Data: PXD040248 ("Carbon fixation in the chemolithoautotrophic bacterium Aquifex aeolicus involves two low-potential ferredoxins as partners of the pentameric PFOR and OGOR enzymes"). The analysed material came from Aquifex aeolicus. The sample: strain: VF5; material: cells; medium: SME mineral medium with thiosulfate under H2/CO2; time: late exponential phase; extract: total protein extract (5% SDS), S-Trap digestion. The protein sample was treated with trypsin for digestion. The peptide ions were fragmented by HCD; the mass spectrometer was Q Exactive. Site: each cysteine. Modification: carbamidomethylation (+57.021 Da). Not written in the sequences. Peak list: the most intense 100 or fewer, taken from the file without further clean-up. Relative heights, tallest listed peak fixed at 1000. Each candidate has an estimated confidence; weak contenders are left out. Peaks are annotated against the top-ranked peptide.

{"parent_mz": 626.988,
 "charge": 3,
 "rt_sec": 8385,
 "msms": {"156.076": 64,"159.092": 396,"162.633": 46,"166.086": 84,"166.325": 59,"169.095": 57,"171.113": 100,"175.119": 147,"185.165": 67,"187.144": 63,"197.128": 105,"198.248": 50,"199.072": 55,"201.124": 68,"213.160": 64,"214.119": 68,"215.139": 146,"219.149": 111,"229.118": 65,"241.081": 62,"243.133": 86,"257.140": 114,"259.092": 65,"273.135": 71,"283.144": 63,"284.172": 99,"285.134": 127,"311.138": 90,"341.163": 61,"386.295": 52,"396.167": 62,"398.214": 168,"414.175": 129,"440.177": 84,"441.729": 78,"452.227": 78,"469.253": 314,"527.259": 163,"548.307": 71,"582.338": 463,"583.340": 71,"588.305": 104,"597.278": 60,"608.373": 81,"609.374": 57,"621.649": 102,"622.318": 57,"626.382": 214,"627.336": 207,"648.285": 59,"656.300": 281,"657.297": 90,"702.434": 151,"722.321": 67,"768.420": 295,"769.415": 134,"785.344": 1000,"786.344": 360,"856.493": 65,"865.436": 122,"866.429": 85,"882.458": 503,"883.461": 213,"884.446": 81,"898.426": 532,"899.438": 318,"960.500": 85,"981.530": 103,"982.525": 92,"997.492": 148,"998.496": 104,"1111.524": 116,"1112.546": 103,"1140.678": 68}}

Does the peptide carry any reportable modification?
No, none to report.

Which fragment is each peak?
  284.172 y2
  398.214 y3
  469.253 y4
  582.338 y5
  768.420 y6
  882.458 y7
  441.729 y7++
  981.530 y8
  285.134 b2
  414.175 b3
  527.259 b4
  656.300 b5
  785.344 b6
  898.426 b7
  997.492 b8
  1111.524 b9
  452.227 y4-NH3
  865.436 y7-NH3
  396.167 b3-H2O
  257.140 a2
  185.165 LV-CO internal
  213.160 LV internal
  214.119 VN internal
  215.139 EI-CO internal
  241.081 EE-H2O internal
  243.133 EI internal
  259.092 EE internal
  159.092 immonium W
  583.340 y5 isotope
  786.344 b6 isotope
  883.461 y7 isotope
  982.525 y8 isotope
  998.496 b8 isotope

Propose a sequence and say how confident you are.
HFEIEELVNWIANHK
Estimated probability: 99%
Other possibilities: -